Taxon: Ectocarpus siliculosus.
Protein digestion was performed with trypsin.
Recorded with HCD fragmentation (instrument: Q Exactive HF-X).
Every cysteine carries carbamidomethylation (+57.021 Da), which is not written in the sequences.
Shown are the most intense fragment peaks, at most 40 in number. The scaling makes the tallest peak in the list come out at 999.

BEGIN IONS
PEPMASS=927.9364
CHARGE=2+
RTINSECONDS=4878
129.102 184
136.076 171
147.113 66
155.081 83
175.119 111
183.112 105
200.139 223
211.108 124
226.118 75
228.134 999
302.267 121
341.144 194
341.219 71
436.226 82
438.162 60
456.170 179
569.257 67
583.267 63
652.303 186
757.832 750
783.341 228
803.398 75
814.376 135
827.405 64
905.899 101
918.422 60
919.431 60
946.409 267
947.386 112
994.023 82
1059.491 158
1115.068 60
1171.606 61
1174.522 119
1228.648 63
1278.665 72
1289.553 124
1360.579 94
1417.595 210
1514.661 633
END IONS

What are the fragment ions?
175.12 is y1 +R | 436.23 is y3 +FN | 652.30 is y5 +SE | 783.34 is y6 +M | 946.41 is y7 +Y | 1059.49 is y8 +L | 1174.52 is y9 +D | 1289.55 is y10 +D | 1360.58 is y11 +A | 1417.60 is y12 +G | 1514.66 is y13 +P | 757.83 is y13++ | 814.38 is y14++ +L | 228.13 is b2 +LN | 341.22 is b3 +L | 211.11 is b2-NH3 | 200.14 is a2 | 919.43 is prec-NH3++ | 155.08 is int. PG | 226.12 is int. PGA | 341.14 is int. PGAD | 456.17 is int. PGADD | 569.26 is int. PGADDL | 136.08 is imm. Y

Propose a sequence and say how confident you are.
LNLPGADDLYMSEFNR
How sure: almost certain

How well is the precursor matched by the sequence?
The computed m/z is 927.9382; the error is therefore -1.9 ppm.

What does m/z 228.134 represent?
Peak m/z 228.134 -> b2: the first 2 residues (LN), charge 1+.

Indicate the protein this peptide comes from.
Clathrin heavy chain (CHC, D7FWD1), residues 344 to 359.

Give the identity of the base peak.
The peak at m/z 228.134 is assigned to b2, which represents the first 2 residues (LN), charge 1+.